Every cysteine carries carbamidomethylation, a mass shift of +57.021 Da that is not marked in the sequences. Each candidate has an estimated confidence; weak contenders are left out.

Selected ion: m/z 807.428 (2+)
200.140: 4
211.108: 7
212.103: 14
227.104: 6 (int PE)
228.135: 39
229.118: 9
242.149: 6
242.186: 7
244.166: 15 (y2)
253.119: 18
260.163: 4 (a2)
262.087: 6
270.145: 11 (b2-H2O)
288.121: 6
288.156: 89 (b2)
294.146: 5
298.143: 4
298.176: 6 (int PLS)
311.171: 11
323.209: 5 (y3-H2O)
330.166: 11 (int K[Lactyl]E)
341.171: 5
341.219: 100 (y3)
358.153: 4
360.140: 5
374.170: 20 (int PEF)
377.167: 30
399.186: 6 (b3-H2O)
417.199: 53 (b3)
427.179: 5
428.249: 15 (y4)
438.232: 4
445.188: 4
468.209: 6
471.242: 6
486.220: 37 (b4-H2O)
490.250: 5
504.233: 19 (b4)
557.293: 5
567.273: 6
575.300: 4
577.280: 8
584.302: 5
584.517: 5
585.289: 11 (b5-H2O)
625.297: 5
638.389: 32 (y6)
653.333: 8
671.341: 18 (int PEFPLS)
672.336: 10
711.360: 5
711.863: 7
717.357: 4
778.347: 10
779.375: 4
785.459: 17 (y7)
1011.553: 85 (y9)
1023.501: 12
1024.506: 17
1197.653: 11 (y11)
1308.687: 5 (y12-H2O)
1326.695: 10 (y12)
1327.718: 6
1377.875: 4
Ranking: {"SK[Lactyl]ESVPEFPLSPPK": "fair"}

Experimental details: The sample was sourced from Homo sapiens. HepG2 cell lysates were digested in solution with trypsin. Peptides were enriched with pan anti-Kla or pan anti-Kac antibody beads in NETN buffer, eluted with 0.1% TFA, and analysed label-free on a Q Exactive HF. Recorded for this sample: strain: HepG2; material: cells; health: hepatoblastoma; genotype: SIRT1 knockout; extract: lysine lactylation peptide enrichment (pan anti-Kla). The proteins had been digested by trypsin. Acquired on Q Exactive HF with HCD.